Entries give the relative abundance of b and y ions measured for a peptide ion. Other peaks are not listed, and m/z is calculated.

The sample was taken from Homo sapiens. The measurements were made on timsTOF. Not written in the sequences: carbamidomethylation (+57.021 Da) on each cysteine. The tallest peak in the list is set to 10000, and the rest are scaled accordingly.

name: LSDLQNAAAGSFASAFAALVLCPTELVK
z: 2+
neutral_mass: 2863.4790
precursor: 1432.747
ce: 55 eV
idx        ProductMz  norm. int. Annotation
-------------------------------------------
1          1551.744   5737       b16
2          1404.675   9507       b15
3          1242.713   6558       y11
4          959.523    10000      y8
5          884.447    7871       b9
6          846.439    7212       y7
7          742.373    8525       b7
8          686.408    9019       y6

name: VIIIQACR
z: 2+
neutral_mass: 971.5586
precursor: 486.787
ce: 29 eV
idx        ProductMz  norm. int. Annotation
-------------------------------------------
1          873.497    538        y7
2          760.413    10000      y6
3          647.329    6660       y5
4          534.245    5239       y4
5          406.187    1112       y3
6          335.150    453        y2
7          326.244    1112       b3
8          213.160    375        b2

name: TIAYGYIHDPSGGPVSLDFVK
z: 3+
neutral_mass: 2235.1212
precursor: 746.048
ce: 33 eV
idx        ProductMz  norm. int. Annotation
-------------------------------------------
1          1202.642   2202       y12
2          1011.502   10000      y19++
3          975.983    3250       y18++
4          961.535    1660       y9
5          904.514    4080       y8
6          894.452    5020       y17++
7          807.461    1444       y7
8          784.409    1625       y15++
9          727.867    1877       y14++
10         715.341    1553       b14++
11         708.393    2744       y6
12         621.361    2634       y5
13         506.261    2634       b5
14         452.761    3826       y8++
15         449.239    2600       b4
16         393.250    3501       y3
17         286.176    5020       b3
18         246.181    4080       y2
19         215.139    4766       b2
20         197.128    3430       y3++

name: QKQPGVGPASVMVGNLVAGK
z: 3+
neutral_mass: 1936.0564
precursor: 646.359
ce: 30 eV
idx        ProductMz  norm. int. Annotation
-------------------------------------------
1          1145.635   3647       y12
2          1074.598   1216       y11
3          1049.574   2433       b11
4          987.566    4009       y10
5          950.505    1306       b10
6          895.983    3784       b19++
7          888.497    4414       y9
8          867.472    3784       b18++
9          863.473    3242       b9
10         831.953    3333       b17++
11         776.929    5181       y17++
12         757.457    3828       y8
13         725.877    4324       b15++
14         695.383    2703       b7
15         658.388    7476       y7
16         650.358    3965       y14++
17         640.345    3333       b13++
18         638.362    3738       b6
19         601.367    3018       y6
20         590.811    3965       b12++
21         525.291    3965       b11++
22         487.324    3560       y5
23         475.756    8691       b10++
24         444.752    3560       y9++
25         432.240    5449       b9++
26         396.722    10000      b8++
27         385.219    3647       b3
28         275.171    4099       y3

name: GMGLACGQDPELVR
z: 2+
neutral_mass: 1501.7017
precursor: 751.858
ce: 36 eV
idx        ProductMz  norm. int. Annotation
-------------------------------------------
1          1328.597   1823       b13
2          1314.647   3594       y12
3          1229.529   4844       b12
4          1144.542   8125       y10
5          1116.445   3645       b11
6          1073.504   4583       y9
7          987.402    1615       b10
8          913.474    9062       y8
9          890.349    4114       b9
10         856.452    4636       y7
11         775.323    3801       b8
12         728.394    5000       y6
13         647.264    2500       b7
14         613.367    10000      y5
15         590.242    6196       b6
16         516.314    1719       y4
17         430.212    6196       b5
18         387.271    3125       y3
19         359.175    4688       b4
20         274.187    2864       y2
21         246.091    3645       b3

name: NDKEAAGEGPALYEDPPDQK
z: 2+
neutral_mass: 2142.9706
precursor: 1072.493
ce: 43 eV
idx        ProductMz  norm. int. Annotation
-------------------------------------------
1          1445.654   7822       b14
2          1153.548   4355       b12
3          815.353    5249       b8
4          584.304    8613       y5
5          275.171    10000      y2

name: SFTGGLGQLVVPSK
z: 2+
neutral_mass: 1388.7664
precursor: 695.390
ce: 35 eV
idx        ProductMz  norm. int. Annotation
-------------------------------------------
1          1302.742   1638       y13
2          1156.636   1076       b12
3          1155.673   1809       y12
4          1059.583   1931       b11
5          1054.625   1541       y11
6          997.604    1882       y10
7          960.515    782        b10
8          940.583    2201       y9
9          861.446    953        b9
10         827.499    3398       y8
11         770.477    905        y7
12         748.362    2029       b8
13         642.419    2029       y6
14         620.304    1589       b7
15         563.282    1247       b6
16         529.334    3374       y5
17         450.198    1931       b5
18         430.266    7334       y4
19         336.155    3374       b3
20         331.198    10000      y3
21         235.108    2617       b2
22         234.145    2053       y2